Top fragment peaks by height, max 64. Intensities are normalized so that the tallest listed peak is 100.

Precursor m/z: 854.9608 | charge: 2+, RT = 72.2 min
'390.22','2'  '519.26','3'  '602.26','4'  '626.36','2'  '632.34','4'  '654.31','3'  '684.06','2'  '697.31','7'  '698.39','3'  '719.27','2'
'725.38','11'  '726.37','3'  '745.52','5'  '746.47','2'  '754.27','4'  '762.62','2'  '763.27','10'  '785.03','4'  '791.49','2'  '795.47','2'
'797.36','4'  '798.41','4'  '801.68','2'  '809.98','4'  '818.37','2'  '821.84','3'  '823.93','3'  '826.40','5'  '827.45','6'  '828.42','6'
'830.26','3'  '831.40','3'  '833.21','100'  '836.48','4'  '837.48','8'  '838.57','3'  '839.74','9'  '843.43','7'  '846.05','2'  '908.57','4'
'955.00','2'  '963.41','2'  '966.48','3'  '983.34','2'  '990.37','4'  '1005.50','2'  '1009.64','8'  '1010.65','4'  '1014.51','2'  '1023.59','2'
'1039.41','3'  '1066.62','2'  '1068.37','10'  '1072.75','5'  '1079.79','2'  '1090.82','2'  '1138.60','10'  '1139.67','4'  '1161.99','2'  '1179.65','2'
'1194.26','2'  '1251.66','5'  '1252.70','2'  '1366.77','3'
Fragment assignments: 390.22 y3 | 519.26 y4 | 632.34 y5 | 745.52 y6 | 746.47 y6 isotope | 763.27 y13++ | 798.41 y14++ | 846.05 parent-H2O++ | 908.57 y7 | 1009.64 y8 | 1010.65 y8 isotope | 1138.60 y9 | 1139.67 y9 isotope | 1251.66 y10 | 1252.70 y10 isotope | 1366.77 y11
First choice: LASADIETYLLEKSR [90%]
Modified residues: none | Monoisotopic mass: 1707.9043 Da | Error: +1.6 ppm | Intensity explained: 21% | Order not fixed by the main ion series: S3-A4, K13-R15

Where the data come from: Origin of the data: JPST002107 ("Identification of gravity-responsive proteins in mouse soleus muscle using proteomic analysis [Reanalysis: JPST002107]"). In terms of species, the sample is from Mus musculus. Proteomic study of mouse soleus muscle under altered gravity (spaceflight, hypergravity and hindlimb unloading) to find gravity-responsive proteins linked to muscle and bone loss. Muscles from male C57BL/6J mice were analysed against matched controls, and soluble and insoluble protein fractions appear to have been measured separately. The proteins were cleaved with trypsin. Fragmentation was carried out by CID, with LTQ Orbitrap Elite as the instrument. Fragment m/z values are accurate only to about 0.5.